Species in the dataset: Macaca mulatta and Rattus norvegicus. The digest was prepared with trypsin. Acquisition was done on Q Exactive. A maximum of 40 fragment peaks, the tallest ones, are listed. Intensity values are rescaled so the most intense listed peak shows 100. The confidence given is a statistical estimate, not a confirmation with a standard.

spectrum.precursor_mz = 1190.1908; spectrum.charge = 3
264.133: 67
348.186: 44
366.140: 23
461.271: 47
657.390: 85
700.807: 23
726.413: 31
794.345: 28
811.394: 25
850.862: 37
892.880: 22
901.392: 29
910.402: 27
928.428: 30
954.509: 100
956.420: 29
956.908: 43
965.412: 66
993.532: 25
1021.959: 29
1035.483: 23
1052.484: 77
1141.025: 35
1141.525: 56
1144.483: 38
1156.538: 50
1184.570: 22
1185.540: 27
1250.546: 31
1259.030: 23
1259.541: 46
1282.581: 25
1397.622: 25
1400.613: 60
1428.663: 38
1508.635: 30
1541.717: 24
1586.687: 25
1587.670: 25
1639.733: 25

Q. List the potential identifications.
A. MESLSSHRIDEDGENTQIEDTEPMS[Phospho]PVLNSK
Probability: 0.99
Alternative assignments: none found

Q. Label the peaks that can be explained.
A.
mz,ion
348.19,y3
461.27,y4
657.39,y6
700.81,b12++
726.41,y7-H3PO4
850.86,b15++
892.88,b16-NH3++
901.39,b16++
910.40,b8-H2O
928.43,b8
954.51,y9-H3PO4
956.42,b17-H2O++
956.91,b17-NH3++
965.41,b17++
1021.96,b18++
1052.48,y9
1156.54,b10
1250.55,b22-NH3++
1259.03,b22++
1259.54,b22++ isotope
1282.58,y11
1397.62,y12
1400.61,b12
1428.66,y13-H3PO4
1508.64,y13-H2O
1586.69,b14
1639.73,y14

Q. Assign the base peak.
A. For m/z 954.509, the assignment is y9-H3PO4: the last 9 residues (PMSPVLNSK), charge 1+ after loss of phosphoric acid.

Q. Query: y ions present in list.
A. y3, y4, y6, y9, y11, y12 and y14.

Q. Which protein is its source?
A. TP53-binding protein 1 (TP53BP1, H9EW55, Macaca mulatta), residues 533 to 563 (other genes whose proteins hold it: 1).